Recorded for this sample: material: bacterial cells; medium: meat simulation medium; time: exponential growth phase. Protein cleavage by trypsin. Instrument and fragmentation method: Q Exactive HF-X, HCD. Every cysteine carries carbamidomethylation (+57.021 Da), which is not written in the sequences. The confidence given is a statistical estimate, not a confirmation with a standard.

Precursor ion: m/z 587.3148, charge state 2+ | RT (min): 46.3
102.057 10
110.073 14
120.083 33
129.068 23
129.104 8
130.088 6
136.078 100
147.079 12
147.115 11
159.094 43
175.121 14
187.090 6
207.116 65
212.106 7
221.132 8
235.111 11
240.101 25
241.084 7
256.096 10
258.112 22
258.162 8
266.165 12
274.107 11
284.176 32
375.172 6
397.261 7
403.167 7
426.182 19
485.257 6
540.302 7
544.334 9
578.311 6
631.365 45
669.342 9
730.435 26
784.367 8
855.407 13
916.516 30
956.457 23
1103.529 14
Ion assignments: 147.115 is y1 | 284.176 is y2 | 397.261 is y3 | 544.334 is y4 | 631.365 is y5 | 730.435 is y6 | 916.516 is y7 | 258.112 is b2 | 129.104 is y1-H2O | 130.088 is y1-NH3 | 266.165 is y2-H2O | 240.101 is b2-H2O | 241.084 is b2-NH3 | 426.182 is b3-H2O | 102.057 is a1 | 578.311 is prec-H2O^2+ | 207.116 is internal SF-CO | 235.111 is internal SF | 485.257 is internal SFIH | 110.073 is immonium H | 120.083 is immonium F | 159.094 is immonium W
Possible peptides:
- EQWVSFIHK | confident, 99%
Modifications: none | Elemental formula: C56H80N14O14 | Error: +14.6 ppm | Explained intensity: 61% | Bond coverage: 7 of 8 | Stretches of unproven order: E1-Q2